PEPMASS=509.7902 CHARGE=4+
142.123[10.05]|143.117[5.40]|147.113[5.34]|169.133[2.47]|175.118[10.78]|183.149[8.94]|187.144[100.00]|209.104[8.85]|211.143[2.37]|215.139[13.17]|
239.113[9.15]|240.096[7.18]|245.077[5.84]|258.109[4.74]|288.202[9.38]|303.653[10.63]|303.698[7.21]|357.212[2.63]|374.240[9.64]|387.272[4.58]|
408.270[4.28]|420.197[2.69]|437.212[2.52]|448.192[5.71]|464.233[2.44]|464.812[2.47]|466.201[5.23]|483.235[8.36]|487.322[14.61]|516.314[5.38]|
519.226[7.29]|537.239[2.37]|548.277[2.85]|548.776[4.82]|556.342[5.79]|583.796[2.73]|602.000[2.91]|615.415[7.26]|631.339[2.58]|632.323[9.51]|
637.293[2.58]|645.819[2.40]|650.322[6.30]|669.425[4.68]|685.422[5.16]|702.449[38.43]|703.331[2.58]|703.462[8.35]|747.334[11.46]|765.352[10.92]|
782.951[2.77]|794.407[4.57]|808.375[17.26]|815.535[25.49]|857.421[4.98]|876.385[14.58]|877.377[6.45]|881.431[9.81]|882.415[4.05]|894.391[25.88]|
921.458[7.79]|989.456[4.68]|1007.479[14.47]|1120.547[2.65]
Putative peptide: TIEQAHALDEILSKLNLK - very high
Mods: none | Formula: C90H154N24O29 | Theoretical neutral mass: 2035.1314 Da | Matched intensity: 41% | Bonds covered: 9 of 17 | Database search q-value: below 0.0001 | Protein's organism: Streptococcus mutans | Stretches of unproven order: T1-I2, E3-Q4, A5-E10, N16-L17
Fragment annotation: 147.113 = y1, 374.240 = y3, 487.322 = y4, 615.415 = y5, 702.449 = y6, 815.535 = y7, 408.270 = y7^2+, 464.812 = y8^2+, 782.951 = y14^2+, 215.139 = b2, 357.212 = y3-17, 685.422 = y6-17, 187.144 = a2, 437.212 = int(HALD), 466.201 = int(EQAH)

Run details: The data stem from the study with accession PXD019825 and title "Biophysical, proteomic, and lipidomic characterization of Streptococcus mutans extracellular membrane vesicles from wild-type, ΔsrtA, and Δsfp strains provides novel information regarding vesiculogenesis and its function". This one is from Streptococcus mutans serotype C. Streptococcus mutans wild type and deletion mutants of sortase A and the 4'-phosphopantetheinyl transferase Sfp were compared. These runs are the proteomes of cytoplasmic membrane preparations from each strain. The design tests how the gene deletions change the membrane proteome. Recorded for this sample: material: cytoplasmic membrane; medium: Terleckyj defined medium; genotype: wild type. The sample was digested using trypsin. Which instrument? Q Exactive HF.